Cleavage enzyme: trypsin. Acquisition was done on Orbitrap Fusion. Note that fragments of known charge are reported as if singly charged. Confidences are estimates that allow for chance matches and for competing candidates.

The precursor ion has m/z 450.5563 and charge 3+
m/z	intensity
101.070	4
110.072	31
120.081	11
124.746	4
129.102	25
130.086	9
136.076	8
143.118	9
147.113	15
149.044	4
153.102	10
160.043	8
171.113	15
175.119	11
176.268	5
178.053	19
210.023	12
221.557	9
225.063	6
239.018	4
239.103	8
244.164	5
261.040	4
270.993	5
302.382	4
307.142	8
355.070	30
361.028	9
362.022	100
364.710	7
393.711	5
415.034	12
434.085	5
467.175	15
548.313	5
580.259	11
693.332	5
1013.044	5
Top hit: KSDQPTLIC[+57.0215]C[+57.0215]K
Assignment confidence: 90%
PTMs: carbamidomethylation on C9 and carbamidomethylation on C10 | Formula: C55H96N16O19S2 | Calculated monoisotopic mass: 1348.6479 Da | Mass error: -0.6 ppm | Observed mass: 1348.647 Da
Matched peaks: 101.070 -> immonium Q, 129.102 -> y1-H2O, 130.086 -> y1-NH3, 147.113 -> y1, 307.142 -> y2, 467.175 -> y3, 580.259 -> y4, 693.332 -> y5